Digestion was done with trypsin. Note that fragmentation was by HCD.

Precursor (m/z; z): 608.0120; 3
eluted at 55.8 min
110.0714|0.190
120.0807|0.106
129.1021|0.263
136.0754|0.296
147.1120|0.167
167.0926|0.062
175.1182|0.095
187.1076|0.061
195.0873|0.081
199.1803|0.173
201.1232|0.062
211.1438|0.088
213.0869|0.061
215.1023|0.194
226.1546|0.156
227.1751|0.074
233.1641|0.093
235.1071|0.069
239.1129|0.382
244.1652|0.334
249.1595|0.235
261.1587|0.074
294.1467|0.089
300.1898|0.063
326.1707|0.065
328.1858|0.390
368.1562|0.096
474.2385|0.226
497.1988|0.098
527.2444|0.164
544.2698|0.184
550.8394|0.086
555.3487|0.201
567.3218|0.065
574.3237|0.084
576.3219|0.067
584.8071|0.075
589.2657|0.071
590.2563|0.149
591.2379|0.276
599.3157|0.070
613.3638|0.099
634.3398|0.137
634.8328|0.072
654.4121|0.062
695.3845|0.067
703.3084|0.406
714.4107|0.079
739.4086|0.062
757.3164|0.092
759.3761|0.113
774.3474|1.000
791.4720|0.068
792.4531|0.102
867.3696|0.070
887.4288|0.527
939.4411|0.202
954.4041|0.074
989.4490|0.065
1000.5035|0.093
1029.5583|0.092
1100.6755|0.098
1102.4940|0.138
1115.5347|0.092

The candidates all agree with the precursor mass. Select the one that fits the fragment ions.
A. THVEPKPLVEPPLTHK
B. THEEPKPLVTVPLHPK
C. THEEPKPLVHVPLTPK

Best fit: C
The b and y ions that match come to 3 for A, 9 for B and 14 for C.

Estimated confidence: high
Interpreted peaks: 328.1858: y3-NH3; 239.1129: b2; 244.1652: y2; 129.1021: y1-H2O; 555.3487: y5; 110.0714: immonium H; 147.1120: y1; 226.1546: y2-H2O; 634.3398: b11^2; 792.4531: y14^2; 497.1988: b4; 1100.6755: y10; 368.1562: b3; 550.8394: y10^2; 574.3237: y15^3; 584.8071: b10^2; 791.4720: y7; 739.4086: b13^2; 654.4121: y6